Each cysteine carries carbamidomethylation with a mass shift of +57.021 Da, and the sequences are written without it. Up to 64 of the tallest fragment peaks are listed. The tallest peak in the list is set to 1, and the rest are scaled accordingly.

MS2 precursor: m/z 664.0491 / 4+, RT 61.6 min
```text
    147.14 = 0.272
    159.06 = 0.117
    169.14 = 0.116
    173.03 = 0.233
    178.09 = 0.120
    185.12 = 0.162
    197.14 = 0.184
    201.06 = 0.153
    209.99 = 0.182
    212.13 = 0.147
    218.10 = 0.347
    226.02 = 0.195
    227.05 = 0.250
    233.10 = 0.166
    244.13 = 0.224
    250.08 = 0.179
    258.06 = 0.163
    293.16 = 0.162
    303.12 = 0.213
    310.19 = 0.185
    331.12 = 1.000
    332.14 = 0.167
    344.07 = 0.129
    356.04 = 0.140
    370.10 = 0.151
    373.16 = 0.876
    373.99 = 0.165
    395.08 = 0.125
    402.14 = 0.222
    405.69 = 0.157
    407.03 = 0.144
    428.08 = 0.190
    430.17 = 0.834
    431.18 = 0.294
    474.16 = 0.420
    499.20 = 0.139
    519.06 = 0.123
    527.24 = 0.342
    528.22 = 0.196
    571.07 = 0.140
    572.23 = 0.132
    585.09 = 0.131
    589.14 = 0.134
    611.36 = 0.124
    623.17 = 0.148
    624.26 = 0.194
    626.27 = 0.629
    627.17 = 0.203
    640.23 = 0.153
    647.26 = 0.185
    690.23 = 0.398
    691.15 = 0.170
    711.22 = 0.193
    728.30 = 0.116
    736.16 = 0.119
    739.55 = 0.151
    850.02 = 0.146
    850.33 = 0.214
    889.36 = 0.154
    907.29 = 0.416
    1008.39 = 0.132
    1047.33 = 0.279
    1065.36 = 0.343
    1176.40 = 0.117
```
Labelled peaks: {"b3+": 331.12, "y3+": 373.16, "b4+": 430.17, "b6+": 626.27, "y4+": 474.16, "y8+": 907.29, "y6+": 690.23, "b2+": 218.10, "y10+": 1065.36, "b5+": 527.24, "b4+ 13C": 431.18, "y1+": 147.14, "a4+": 402.14, "y7+": 850.33, "a3+": 303.12, "b6+ 13C": 627.17, "y6+ 13C": 691.15, "y3+ 13C": 373.99, "y2-H2O+": 258.06, "y8-H2O+": 889.36, "a5+": 499.20, "y5+": 589.14, "y9+": 1008.39, "y11-H2O+": 1176.40}
Assignment: CGLVPVLAENYENEGTGCTDTPEK [99%]
Chemical formula: C110H173N29O43S2
Theoretical neutral mass: 2652.1683 Da
Precursor error: -0.4 ppm
Bonds covered: 14 of 23
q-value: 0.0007
Measured neutral mass: 2652.167 Da
Order taken from the database: C1-G2, L7-E14, P22-E23

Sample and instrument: Digested with trypsin. Ion dissociation was performed by HCD. Fragment m/z values are accurate only to about 0.5.